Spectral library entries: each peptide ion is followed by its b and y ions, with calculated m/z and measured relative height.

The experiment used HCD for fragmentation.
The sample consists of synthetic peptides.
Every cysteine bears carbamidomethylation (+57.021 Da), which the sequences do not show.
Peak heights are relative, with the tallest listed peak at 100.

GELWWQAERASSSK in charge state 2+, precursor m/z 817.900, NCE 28
<147.113, 25> = y1
<187.071, 19> = b2
<234.145, 25> = y2
<300.155, 38> = b3
<321.177, 19> = y3
<408.209, 12> = y4
<479.246, 6> = y5
<486.235, 38> = b4
<575.286, 38> = y10++
<635.347, 19> = y6
<668.326, 69> = y11++
<672.314, 12> = b5
<724.868, 56> = y12++
<764.390, 19> = y7
<789.389, 56> = y13++
<800.373, 19> = b6
<835.427, 56> = y8
<963.485, 69> = y9
<1149.565, 100> = y10
<1314.623, 12> = b11
<1335.644, 25> = y11
<1401.655, 12> = b12
<1488.687, 12> = b13

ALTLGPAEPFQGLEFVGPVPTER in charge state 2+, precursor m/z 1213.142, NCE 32
<175.119, 12> = y1
<185.128, 13> = b2
<286.176, 32> = b3
<304.162, 3> = y2
<399.260, 2> = b4
<405.209, 7> = y3
<456.282, 7> = b5
<502.262, 65> = y4
<601.330, 2> = y5
<624.372, 6> = b7
<698.383, 19> = y6
<753.414, 11> = b8
<755.405, 90> = y7
<836.938, 14> = y15++
<854.473, 21> = y8
<901.460, 4> = y16++
<985.505, 12> = y18++
<997.535, 2> = b10
<1001.541, 23> = y9
<1014.015, 7> = y19++
<1070.557, 1> = y20++
<1130.584, 21> = y10
<1243.668, 7> = y11
<1295.699, 1> = b13
<1300.690, 39> = y12
<1428.748, 11> = y13
<1575.817, 6> = y14
<1672.869, 100> = y15
<1801.912, 9> = y16
<1872.949, 4> = y17
<1970.002, 12> = y18

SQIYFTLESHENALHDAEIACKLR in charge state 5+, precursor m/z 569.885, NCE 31
<175.119, 11> = y1
<216.098, 100> = b2
<288.203, 4> = y2
<288.668, 2> = y4++
<324.187, 3> = y5++
<329.182, 11> = b3
<380.729, 6> = y6++
<404.877, 4> = y10+++
<416.298, 6> = y3
<480.768, 4> = y8++
<492.245, 2> = b4
<538.282, 9> = y9++
<576.329, 16> = y4
<592.965, 10> = y15+++
<606.811, 28> = y10++
<621.976, 15> = y16+++
<647.366, 23> = y5
<663.353, 5> = y11++
<664.990, 14> = y17+++
<698.872, 4> = y12++
<702.685, 25> = y18+++
<725.336, 4> = b12++
<733.683, 1> = b19+++
<736.367, 53> = y19+++
<740.361, 3> = b6
<755.893, 8> = y13++
<760.450, 13> = y6
<785.390, 44> = y20+++
<820.415, 13> = y14++
<839.745, 9> = y21+++
<888.944, 10> = y15++
<932.460, 17> = y16++
<960.530, 16> = y8
<996.981, 13> = y17++
<1053.523, 7> = y18++
<1075.556, 15> = y9
<1104.047, 4> = y19++
<1212.615, 5> = y10
<1325.699, 2> = y11

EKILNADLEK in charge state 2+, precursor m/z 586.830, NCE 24
<147.113, 15> = y1
<258.145, 19> = b2
<276.155, 5> = y2
<371.229, 41> = b3
<389.239, 17> = y3
<458.261, 2> = y8++
<484.313, 8> = b4
<504.266, 10> = y4
<522.308, 24> = y9++
<575.304, 22> = y5
<598.356, 2> = b5
<669.393, 2> = b6
<689.346, 49> = y6
<784.420, 9> = b7
<802.430, 85> = y7
<897.504, 3> = b8
<915.515, 100> = y8
<1026.547, 8> = b9

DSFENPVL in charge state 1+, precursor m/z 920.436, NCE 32
<203.066, 10> = b2
<231.170, 12> = y2
<328.223, 100> = y3
<442.266, 19> = y4
<479.177, 19> = b4
<593.220, 16> = b5
<690.273, 13> = b6
<789.341, 11> = b7

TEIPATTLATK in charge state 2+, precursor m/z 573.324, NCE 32
<147.113, 1> = y1
<231.098, 100> = b2
<248.160, 2> = y2
<319.198, 3> = y3
<344.182, 5> = b3
<401.737, 31> = y8++
<432.282, 3> = y4
<458.279, 3> = y9++
<533.329, 3> = y5
<634.377, 8> = y6
<705.414, 8> = y7
<802.467, 83> = y8
<915.551, 9> = y9

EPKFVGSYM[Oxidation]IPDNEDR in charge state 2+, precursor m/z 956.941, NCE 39
<175.119, 68> = y1
<227.103, 4> = b2
<290.146, 31> = y2
<355.198, 15> = b3
<502.266, 19> = b4
<533.231, 100> = y4
<633.315, 3> = b11++
<648.258, 7> = y5
<745.311, 72> = y6
<858.395, 18> = y7
<1255.526, 4> = y10
<1312.547, 12> = y11
<1411.616, 7> = y12
<1494.693, 30> = b13

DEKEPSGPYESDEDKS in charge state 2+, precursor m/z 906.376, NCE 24
<234.145, 18> = y2
<245.077, 5> = b2
<349.172, 10> = y3
<373.172, 30> = b3
<478.214, 12> = y4
<502.214, 100> = b4
<593.241, 4> = y5
<599.267, 4> = b5
<655.773, 3> = y12++
<680.273, 13> = y6
<686.299, 7> = b6
<720.294, 2> = y13++
<743.321, 6> = b7
<784.342, 42> = y14++
<789.808, 3> = b14++
<809.316, 6> = y7
<840.373, 5> = b8
<848.863, 77> = y15++
<853.855, 27> = b15++
<972.379, 1> = y8
<1003.437, 6> = b9
<1069.432, 7> = y9
<1126.453, 8> = y10
<1132.479, 7> = b10
<1213.485, 5> = y11
<1219.511, 2> = b11
<1310.538, 65> = y12
<1334.538, 6> = b12
<1439.581, 7> = y13
<1578.608, 1> = b14